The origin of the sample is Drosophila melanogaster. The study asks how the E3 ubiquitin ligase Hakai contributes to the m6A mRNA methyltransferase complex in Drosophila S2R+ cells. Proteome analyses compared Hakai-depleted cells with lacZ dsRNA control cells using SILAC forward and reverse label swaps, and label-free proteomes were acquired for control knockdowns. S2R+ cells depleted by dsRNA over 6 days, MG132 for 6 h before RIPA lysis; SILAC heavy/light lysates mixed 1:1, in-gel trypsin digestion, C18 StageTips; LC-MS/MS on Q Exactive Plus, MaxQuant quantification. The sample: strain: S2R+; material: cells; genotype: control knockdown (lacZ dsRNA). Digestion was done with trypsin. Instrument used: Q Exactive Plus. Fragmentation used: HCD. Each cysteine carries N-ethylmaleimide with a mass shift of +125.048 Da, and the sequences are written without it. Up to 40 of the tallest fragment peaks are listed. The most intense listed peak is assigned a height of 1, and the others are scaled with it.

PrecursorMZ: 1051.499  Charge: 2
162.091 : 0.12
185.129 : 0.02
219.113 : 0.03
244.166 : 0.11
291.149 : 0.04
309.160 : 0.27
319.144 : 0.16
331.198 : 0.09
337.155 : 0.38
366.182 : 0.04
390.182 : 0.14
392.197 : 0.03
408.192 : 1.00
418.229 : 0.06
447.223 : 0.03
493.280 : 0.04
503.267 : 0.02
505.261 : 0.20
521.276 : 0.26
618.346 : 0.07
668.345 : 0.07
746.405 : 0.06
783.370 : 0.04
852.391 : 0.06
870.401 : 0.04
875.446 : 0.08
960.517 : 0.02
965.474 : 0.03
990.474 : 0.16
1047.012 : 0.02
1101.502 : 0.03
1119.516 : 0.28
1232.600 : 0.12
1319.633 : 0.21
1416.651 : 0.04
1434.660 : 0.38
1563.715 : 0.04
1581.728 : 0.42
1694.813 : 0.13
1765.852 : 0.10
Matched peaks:
162.091	a1
185.129	int(AL)
219.113	int(FA)
244.166	y2
309.160	a2
319.144	b2-H2O
331.198	y3
337.155	b2
390.182	b3-H2O
408.192	b3
418.229	y4
447.223	int(ALFD)
493.280	a4
503.267	b4-H2O
505.261	y5
521.276	b4
618.346	y6
668.345	b5
746.405	y7
783.370	b6
852.391	b7-H2O
870.401	b7
875.446	y8
965.474	b8-H2O
990.474	y9
1101.502	y10-H2O
1119.516	y10
1232.600	y11
1319.633	y12
1416.651	y13-H2O
1434.660	y13
1563.715	y14-H2O
1581.728	y14
1694.813	y15
1765.852	y16
Sequence: [+42.0106]-FFALFDSLEDEQISSSPK
Assignment confidence: 55%
Competing matches: anything else, 45%
Measured neutral mass: 2100.983 Da